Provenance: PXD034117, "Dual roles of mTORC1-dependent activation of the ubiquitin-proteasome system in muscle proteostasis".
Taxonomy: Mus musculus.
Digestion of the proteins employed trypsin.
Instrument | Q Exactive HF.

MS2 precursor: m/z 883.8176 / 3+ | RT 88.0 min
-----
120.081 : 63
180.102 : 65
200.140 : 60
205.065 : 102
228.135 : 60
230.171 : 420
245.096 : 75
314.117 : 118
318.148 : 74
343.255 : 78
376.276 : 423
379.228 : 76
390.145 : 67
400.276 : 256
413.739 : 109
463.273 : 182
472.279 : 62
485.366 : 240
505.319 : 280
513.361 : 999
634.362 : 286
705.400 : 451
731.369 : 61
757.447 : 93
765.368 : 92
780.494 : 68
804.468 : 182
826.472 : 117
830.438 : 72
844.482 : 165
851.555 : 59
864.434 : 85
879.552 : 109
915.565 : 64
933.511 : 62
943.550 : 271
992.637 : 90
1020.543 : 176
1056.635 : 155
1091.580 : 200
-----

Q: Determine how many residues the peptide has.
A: 21 residues in total.

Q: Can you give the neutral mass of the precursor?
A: In daltons, 2648.431, from (m/z − 1.00728) × 3.

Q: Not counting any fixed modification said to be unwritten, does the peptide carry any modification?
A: Yes. What should be reported: a TMT 6/10/11-plex tag on the N-terminus, oxidation on M5, oxidation on M9 and a TMT 6/10/11-plex tag on K21.

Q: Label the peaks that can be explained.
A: y1 +K[TMT6plex] (376.276), y2 +E (505.319), y3 +E (634.362), y4 +A (705.400), y5 +V (804.468), y6 +E (933.511), y7 +S (1020.543), y8 +A (1091.580), b1 +[TMT6plex]-L (343.255), b2 +G (400.276), b3 +I (513.361), b5 +PM[Oxidation] (757.447), b6 +S (844.482), b7 +V (943.550), b8 +L (1056.635), b6-H2O (826.472), b7-CH4SO (879.552), b8-CH4SO (992.637), a3 (485.366), int NI-CO (200.140), int M[Oxidation]G (205.065), int NI (228.135), int PM[Oxidation] (245.096), int LM[Oxidation]G (318.148), int M[Oxidation]GAN (390.145), intact tag (230.171)

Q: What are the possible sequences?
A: [TMT6plex]-LGIPM[Oxidation]SVLM[Oxidation]GANIASEVAEEK[TMT6plex] - high

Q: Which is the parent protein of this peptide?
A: Glycerol-3-phosphate dehydrogenase [NAD(+)], cytoplasmic (Gpd1, P13707), residues 140 to 160.

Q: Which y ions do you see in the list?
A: y1, y2, y3, y4, y5, y6, y7 and y8.

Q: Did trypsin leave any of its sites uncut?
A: No.

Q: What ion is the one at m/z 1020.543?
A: What appears at m/z 1020.543 is y7, namely the last 7 residues (SEVAEEK), charge 1+.